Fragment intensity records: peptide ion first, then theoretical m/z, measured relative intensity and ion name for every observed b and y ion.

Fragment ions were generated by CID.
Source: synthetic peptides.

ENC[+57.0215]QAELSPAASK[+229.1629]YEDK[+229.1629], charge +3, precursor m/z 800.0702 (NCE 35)
376.28 10 y1
491.30 5 y2
532.18 3 b4
603.22 3 b5
614.35 13 y6^2
620.35 5 y3
649.87 5 y7^2
685.39 8 y8^2
732.26 8 b6
733.92 97 y9^2
777.43 100 y10^2
783.41 18 y4
833.97 54 y11^2
845.35 5 b7
898.50 51 y12^2
932.38 8 b8
934.01 15 y13^2
954.45 3 b15^2
998.04 15 y14^2
1011.97 3 b16^2
1369.77 3 y8

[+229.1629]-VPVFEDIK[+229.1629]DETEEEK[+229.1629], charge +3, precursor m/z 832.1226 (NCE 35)
329.24 11 b1
376.28 3 y1
505.32 3 y2
634.36 4 y3
693.92 2 b8^2
733.39 4 y8^2
751.44 12 b9^2
763.40 2 y4
789.93 33 y9^2
801.47 2 b5
815.96 3 b10^2
847.45 4 y10^2
864.45 4 y5
866.48 1 b11^2
911.97 2 y11^2
916.50 11 b6
931.00 3 b12^2
985.50 6 y12^2
993.49 7 y6
995.52 5 b13^2
1035.04 2 y13^2
1060.05 3 b14^2
1083.56 100 y14^2
1108.52 3 y7

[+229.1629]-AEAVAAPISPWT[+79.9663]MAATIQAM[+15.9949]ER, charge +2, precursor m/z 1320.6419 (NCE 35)
430.25 16 b2
501.29 23 b3
522.23 2 y4
600.36 33 b4
650.29 7 y5
659.78 5 y11^2
671.39 56 b5
742.43 100 b6
763.38 4 y6
801.35 5 y13^2
839.48 6 b7
844.86 3 y14^2
864.42 13 y7
901.40 4 y15^2
935.46 13 y8
952.57 28 b8
985.45 6 y17^2
1006.50 14 y9
1020.97 6 y18^2
1039.60 26 b9
1070.50 22 y19^2
1106.02 10 y20^2
1136.65 4 b10
1137.54 17 y10
1170.54 7 y21^2
1322.73 4 b11
1503.74 15 b12
1504.63 12 y12
1601.69 10 y13
1634.79 3 b13
1688.72 9 y14
1705.82 5 b14
1776.86 7 b15
1801.80 21 y15
1877.91 1 b16
1898.85 21 y16
1969.89 3 y17

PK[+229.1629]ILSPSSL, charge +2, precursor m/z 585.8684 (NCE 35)
219.13 2 y2
306.17 2 y3
341.25 2 b4^2
384.76 8 b5^2
403.22 61 y4
433.29 5 b6^2
455.32 16 b2
476.81 10 b7^2
490.25 33 y5
520.32 100 b8^2
537.34 13 y8^2
568.40 36 b3
603.33 3 y6
681.49 41 b4
716.42 4 y7
768.52 92 b5
952.60 2 b7

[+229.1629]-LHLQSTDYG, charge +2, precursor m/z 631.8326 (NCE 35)
239.10 2 y2
343.25 1 b1
361.23 8 b4^2
404.75 2 b5^2
455.18 3 y4
480.31 5 b2
512.78 100 b7^2
542.21 2 y5
593.40 8 b3
594.32 42 b8^2
670.27 2 y6
721.46 12 b4
783.35 1 y7
808.49 3 b5
909.54 2 b6
920.41 1 y8
1024.56 4 b7

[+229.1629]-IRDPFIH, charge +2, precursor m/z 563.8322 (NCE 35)
269.16 8 y2
343.25 4 b1
416.23 3 y3
429.76 13 b5^2
486.30 44 b6^2
499.36 14 b2
513.28 90 y4
614.38 100 b3
628.31 2 y5
784.41 4 y6
858.50 10 b5
971.59 52 b6

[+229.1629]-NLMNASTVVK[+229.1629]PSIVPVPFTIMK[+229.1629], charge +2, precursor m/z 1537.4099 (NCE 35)
457.30 4 b2
507.32 11 y2
588.34 5 b3
620.40 6 y3
702.38 15 b4
721.45 7 y4
773.42 10 b5
807.48 2 b11^2
850.99 3 b12^2
860.45 10 b6
868.52 3 y5
907.53 9 b13^2
957.07 14 b14^2
958.10 8 y13^2
961.50 13 b7
965.57 92 y6
1005.59 2 b15^2
1007.63 7 y14^2
1055.13 7 b16^2
1057.16 2 y15^2
1060.57 27 b8
1064.64 3 y7
1107.69 3 y16^2
1151.20 4 y17^2
1159.63 41 b9
1161.69 97 y8
1177.19 9 b18^2
1186.72 3 y18^2
1227.71 2 b19^2
1243.74 4 y19^2
1260.76 31 y9
1309.26 2 y20^2
1349.78 3 b21^2
1365.81 2 y21^2
1373.84 3 y10
1460.87 10 y11
1516.89 100 b10
1557.93 73 y12
1613.94 2 b11
1700.98 5 b12
1814.06 18 b13
1913.13 37 b14
1915.19 34 y13

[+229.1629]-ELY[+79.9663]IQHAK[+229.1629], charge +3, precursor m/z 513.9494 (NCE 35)
292.69 45 y3^2
356.72 3 y4^2
359.21 5 b1
376.28 48 y1
413.26 2 y5^2
447.31 100 y2
472.30 6 b2
547.27 49 b6^2
582.79 18 b7^2
584.37 32 y3
591.32 11 y7^2
712.43 2 y4
715.33 23 b3
828.41 16 b4
956.47 41 b5

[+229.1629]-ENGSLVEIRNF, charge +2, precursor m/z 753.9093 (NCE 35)
280.13 2 y2
359.21 13 b1
436.23 5 y3
445.76 2 y7^2
473.26 8 b2
517.79 1 y9^2
530.28 5 b3
549.31 94 y4
614.35 55 b9^2
617.31 10 b4
671.37 78 b10^2
678.36 9 y5
730.39 23 b5
777.43 4 y6
829.46 30 b6
890.51 5 y7
958.50 100 b7
977.54 4 y8
1034.56 8 y9
1071.59 11 b8
1148.61 16 y10

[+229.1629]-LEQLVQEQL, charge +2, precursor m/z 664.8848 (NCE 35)
260.16 5 y2
343.25 2 b1
389.20 7 y3
472.30 3 b2
517.26 29 y4
600.36 9 b3
616.33 6 y5
713.44 18 b4
729.41 3 y6
812.51 100 b5
857.47 2 y7
940.57 51 b6
986.52 1 y8
1069.61 20 b7